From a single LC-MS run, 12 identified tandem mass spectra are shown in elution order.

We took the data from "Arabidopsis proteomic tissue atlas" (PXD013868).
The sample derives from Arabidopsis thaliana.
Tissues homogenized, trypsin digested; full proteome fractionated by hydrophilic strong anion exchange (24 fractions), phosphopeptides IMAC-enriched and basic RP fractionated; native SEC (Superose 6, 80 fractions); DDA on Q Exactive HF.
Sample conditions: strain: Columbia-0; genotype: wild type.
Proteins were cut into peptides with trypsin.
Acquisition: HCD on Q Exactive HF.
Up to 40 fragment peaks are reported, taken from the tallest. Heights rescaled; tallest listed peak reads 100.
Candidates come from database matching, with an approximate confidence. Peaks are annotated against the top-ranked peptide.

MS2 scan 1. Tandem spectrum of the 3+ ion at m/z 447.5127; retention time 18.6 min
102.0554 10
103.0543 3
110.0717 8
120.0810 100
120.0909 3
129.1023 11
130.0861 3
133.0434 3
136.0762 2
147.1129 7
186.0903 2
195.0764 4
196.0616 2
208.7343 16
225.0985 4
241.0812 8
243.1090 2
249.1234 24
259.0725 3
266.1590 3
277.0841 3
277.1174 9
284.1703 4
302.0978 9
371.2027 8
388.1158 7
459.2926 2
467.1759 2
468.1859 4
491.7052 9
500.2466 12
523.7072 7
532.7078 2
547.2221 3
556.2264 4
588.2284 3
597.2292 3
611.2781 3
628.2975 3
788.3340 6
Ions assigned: imm F (120.0810); a_2 (249.1234); y_4 (500.2466); y_1-18 (129.1023); imm E (102.0554); b_2 (277.1174); y_3 (371.2027); imm H (110.0717); y_1 (147.1129); y_8-18(2+) (523.7072); y_6 (788.3340); y_2 (284.1703); y_7(2+) (468.1859); int. SH (225.0985); y_9-18(2+) (588.2284); y_1-17 (130.0861); y_5 (628.2975); int. EM(+15.99) (277.0841); y_9(2+) (597.2292); y_2-18 (266.1590); y_5-17 (611.2781); imm C(cam) (133.0434); int. EM(+15.99)-18 (259.0725); y_8(2+) (532.7078)
Leading candidate: FEEM(+15.99)C(+57.02)QESHK, 99%
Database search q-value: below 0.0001
From protein: Translation initiation factor eIF2B subunit epsilon (At2g34970, O64760)
Precursor neutral mass: 1339.516 Da

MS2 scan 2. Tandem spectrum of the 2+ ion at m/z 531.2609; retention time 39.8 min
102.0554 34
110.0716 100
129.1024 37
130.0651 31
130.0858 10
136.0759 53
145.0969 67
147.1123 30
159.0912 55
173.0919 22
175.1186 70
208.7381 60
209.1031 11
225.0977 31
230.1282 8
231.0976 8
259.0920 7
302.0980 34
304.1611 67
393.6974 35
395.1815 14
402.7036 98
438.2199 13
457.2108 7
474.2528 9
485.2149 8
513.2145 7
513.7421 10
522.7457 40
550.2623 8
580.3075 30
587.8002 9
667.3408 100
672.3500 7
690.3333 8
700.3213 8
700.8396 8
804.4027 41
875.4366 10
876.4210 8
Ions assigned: imm H (110.0716); y_5 (667.3408); y_6(2+) (402.7036); y_1 (175.1186); y_2 (304.1611); imm W (159.0912); imm Y (136.0759); y_6 (804.4027); precursor-17(2+) (522.7457); y_6-18(2+) (393.6974); imm E (102.0554); int. HS (225.0977); y_4 (580.3075); b_3 (395.1815); y_7(2+) (438.2199); int. AH (209.1031); y_7 (875.4366); a_2 (230.1282)
Leading candidate: WAHSYIER, 99%
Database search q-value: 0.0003
Precursor neutral mass: 1060.507 Da

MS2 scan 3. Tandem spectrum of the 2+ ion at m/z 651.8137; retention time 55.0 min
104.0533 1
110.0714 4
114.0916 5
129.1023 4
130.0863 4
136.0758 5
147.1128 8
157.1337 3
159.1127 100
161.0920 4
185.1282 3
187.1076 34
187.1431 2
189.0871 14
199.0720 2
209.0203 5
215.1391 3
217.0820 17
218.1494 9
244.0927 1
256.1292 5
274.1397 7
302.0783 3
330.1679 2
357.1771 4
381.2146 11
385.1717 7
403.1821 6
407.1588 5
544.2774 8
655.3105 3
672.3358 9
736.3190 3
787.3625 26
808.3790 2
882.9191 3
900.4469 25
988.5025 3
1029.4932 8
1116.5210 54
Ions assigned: a_2 (159.1127); y_9 (1116.5210); b_2 (187.1076); y_6 (787.3625); y_7 (900.4469); int. SE (217.0820); int. SE-28 (189.0871); y_3 (381.2146); y_5 (672.3358); y_2 (218.1494); y_4 (544.2774); y_8 (1029.4932); y_1 (147.1128); b_3 (274.1397); b_4-18 (385.1717); b_4 (403.1821); int. DQY (407.1588); imm Y (136.0758); b_3-18 (256.1292); y_1-18 (129.1023); int. IDQ (357.1771); y_1-17 (130.0863); y_5-17 (655.3105); int. SE-18 (199.0720); int. SEI (330.1679); int. DQ (244.0927)
Leading candidate: SVSEIDQYYAK, 99%
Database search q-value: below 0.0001
Precursor neutral mass: 1301.613 Da

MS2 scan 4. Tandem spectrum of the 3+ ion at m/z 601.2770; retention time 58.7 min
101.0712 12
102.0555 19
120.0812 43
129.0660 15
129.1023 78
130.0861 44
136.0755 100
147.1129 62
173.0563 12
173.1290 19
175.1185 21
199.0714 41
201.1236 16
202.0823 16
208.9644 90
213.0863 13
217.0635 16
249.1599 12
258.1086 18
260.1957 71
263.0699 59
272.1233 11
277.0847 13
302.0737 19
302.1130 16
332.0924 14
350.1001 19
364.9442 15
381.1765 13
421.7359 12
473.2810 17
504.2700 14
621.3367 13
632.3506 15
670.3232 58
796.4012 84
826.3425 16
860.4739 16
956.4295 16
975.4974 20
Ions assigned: imm Y (136.0755); y_1-18 (129.1023); y_2 (260.1957); y_1 (147.1129); b_2 (263.0699); y_11(2+) (670.3232); y_1-17 (130.0861); b_2-64 (199.0714); y_8 (975.4974); b_3 (350.1001); int. SI-28 (173.1290); imm E (102.0555); y_7 (860.4739); int. SI (201.1236); int. SN (202.0823); b_3-18 (332.0924); y_4 (504.2700); y_7-18(2+) (421.7359)
Leading candidate: M(+15.99)DSISNYDEVKDEIK, 99%
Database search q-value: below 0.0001
Precursor neutral mass: 1800.809 Da

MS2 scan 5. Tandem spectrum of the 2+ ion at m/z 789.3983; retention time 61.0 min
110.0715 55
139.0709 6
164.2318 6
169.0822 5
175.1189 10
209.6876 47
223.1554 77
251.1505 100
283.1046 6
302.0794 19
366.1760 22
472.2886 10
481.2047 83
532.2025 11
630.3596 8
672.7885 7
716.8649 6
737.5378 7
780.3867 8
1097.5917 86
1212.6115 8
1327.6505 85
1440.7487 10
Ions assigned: b_2 (251.1505); y_10 (1097.5917); y_12 (1327.6505); b_4 (481.2047); a_2 (223.1554); imm H (110.0715); b_3 (366.1760); y_4 (472.2886); y_13 (1440.7487); y_1 (175.1189); precursor-18(2+) (780.3867); y_11 (1212.6115); y_6 (630.3596)
Leading candidate: HIDDPLQESAPSIR, 99%
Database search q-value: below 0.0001
Precursor neutral mass: 1576.782 Da

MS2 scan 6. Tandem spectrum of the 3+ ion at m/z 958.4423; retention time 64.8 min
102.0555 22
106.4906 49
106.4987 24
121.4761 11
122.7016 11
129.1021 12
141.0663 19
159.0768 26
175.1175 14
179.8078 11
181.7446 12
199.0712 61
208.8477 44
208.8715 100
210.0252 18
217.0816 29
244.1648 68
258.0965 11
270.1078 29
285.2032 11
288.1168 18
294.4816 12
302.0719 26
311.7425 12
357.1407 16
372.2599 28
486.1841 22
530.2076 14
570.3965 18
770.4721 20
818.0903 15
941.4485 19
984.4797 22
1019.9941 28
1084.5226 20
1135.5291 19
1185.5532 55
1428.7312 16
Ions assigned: y_2 (244.1648); int. SE-18 (199.0712); y_22(2+) (1185.5532); b_3-18 (270.1078); int. SE (217.0816); y_3 (372.2599); y_19(2+) (1019.9941); b_2 (159.0768); imm E (102.0555); y_18(2+) (984.4797); b_5-18 (486.1841); y_7 (770.4721); y_20(2+) (1084.5226); b_2-18 (141.0663); b_3 (288.1168); y_5 (570.3965); b_4-18 (357.1407); y_13 (1428.7312); y_1-18 (129.1021)
Leading candidate: ASESETTEASYSAMDTDNNVAEVVKPK, 90%
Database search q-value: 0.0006
Precursor neutral mass: 2872.305 Da

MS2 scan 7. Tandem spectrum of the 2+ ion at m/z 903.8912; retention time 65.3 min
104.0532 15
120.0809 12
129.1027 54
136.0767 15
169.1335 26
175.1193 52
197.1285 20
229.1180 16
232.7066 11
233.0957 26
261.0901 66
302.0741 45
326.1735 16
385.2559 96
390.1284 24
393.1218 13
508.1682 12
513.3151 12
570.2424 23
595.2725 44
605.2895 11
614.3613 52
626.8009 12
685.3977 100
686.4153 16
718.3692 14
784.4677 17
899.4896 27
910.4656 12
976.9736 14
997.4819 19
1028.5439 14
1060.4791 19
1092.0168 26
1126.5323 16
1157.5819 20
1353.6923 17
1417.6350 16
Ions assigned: b_2 (261.0901); y_1-18 (129.1027); y_5 (595.2725); a_2 (233.0957); b_3 (390.1284); y_9 (997.4819); y_10 (1126.5323); y_13 (1417.6350); imm M (104.0532); imm F (120.0809); y_8 (910.4656)
Leading candidate: MEESGFESTTISDVM(+15.99)K, 90%
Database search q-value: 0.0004
Precursor neutral mass: 1805.768 Da

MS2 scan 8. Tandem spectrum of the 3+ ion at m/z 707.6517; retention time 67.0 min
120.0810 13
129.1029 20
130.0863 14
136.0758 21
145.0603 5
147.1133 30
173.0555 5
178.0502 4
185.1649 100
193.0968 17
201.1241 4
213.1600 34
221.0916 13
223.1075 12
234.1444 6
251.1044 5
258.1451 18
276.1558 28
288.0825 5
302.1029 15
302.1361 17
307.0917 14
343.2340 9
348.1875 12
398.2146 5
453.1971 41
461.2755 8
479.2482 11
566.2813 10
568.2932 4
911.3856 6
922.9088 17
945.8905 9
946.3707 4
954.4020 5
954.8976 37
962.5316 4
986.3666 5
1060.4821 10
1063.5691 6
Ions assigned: a_2 (185.1649); y_16(2+) (954.8976); b_2 (213.1600); y_1 (147.1133); y_1-18 (129.1029); y_1-17 (130.0863); y_3 (348.1875); y_8 (1060.4821); y_16-18(2+) (945.8905); y_4 (461.2755); y_2 (234.1444); y_15(2+) (911.3856); int. SG (145.0603); y_16-17(2+) (946.3707)
Leading candidate: IVSGSEDNC(+57.02)VHM(+15.99)WELNSK, 90%
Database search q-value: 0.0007
Precursor neutral mass: 2119.933 Da

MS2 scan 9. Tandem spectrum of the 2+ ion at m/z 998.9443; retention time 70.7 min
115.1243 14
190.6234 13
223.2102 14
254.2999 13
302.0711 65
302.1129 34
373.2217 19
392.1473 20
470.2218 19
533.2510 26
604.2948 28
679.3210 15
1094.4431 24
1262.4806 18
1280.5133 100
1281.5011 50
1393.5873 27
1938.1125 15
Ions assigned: y_11 (1280.5133); b_5 (604.2948); y_12 (1393.5873); y_4 (533.2510); y_9 (1094.4431); int. DEF (392.1473); y_3 (373.2217); y_11-18 (1262.4806)
Leading candidate: VDEFIIGEC(+57.02)SNAEC(+57.02)PTR, 90%
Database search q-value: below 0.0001
Precursor neutral mass: 1995.874 Da

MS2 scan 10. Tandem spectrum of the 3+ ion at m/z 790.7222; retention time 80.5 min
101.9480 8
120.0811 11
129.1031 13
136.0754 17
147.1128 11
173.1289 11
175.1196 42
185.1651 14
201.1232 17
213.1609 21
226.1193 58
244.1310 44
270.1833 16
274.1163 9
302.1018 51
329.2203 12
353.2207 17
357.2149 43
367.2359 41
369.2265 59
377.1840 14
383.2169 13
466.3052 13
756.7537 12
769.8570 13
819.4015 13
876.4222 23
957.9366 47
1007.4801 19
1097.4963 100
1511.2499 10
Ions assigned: b_3-18 (226.1193); b_3 (244.1310); b_4 (357.2149); y_1 (175.1196); y_15(2+) (876.4222); int. VL (213.1609); y_17(2+) (1007.4801); imm Y (136.0754); int. VYN (377.1840); int. VL-28 (185.1651); y_3 (383.2169); y_13(2+) (769.8570); a_4 (329.2203)
Leading candidate: GSVLVYNVMDLQSHSEIDAHR, 90%
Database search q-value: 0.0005
Precursor neutral mass: 2369.145 Da

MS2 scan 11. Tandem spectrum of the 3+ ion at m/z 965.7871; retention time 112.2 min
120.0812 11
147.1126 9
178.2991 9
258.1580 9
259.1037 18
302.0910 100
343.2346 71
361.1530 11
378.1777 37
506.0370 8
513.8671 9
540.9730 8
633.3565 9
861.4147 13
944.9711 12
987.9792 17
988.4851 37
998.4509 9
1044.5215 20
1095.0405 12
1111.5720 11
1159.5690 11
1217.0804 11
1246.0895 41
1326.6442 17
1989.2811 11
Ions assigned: y_3 (343.2346); y_18(2+) 13C (988.4851); y_19(2+) (1044.5215); b_3 (259.1037); y_12 (1326.6442); y_18(2+) (987.9792); y_8 (861.4147); y_20(2+) (1095.0405); y_21(2+) (1159.5690); y_22(2+) (1217.0804); imm F (120.0812); y_1 (147.1126)
Leading candidate: GSNFGDETLSVESFVSQLHC(+57.02)AATDPVK, 90%
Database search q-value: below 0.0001
Precursor neutral mass: 2894.339 Da

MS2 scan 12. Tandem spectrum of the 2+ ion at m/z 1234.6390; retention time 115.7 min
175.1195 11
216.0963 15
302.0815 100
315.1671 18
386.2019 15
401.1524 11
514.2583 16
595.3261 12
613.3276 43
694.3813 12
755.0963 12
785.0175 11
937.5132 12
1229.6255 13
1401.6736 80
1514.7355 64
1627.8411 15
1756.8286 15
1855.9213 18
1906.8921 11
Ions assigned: y_12 (1401.6736); y_13 (1514.7355); b_6 (613.3276); y_16 (1855.9213); b_3 (315.1671); b_5 (514.2583); b_4 (386.2019); y_14 (1627.8411); b_2 (216.0963); y_10 (1229.6255); y_8 (937.5132); b_6-18 (595.3261); y_5 (694.3813); y_1 (175.1195)
Leading candidate: NTVAQVVEILGDEYTAADYLKR, 99%
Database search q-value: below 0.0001
Precursor neutral mass: 2467.263 Da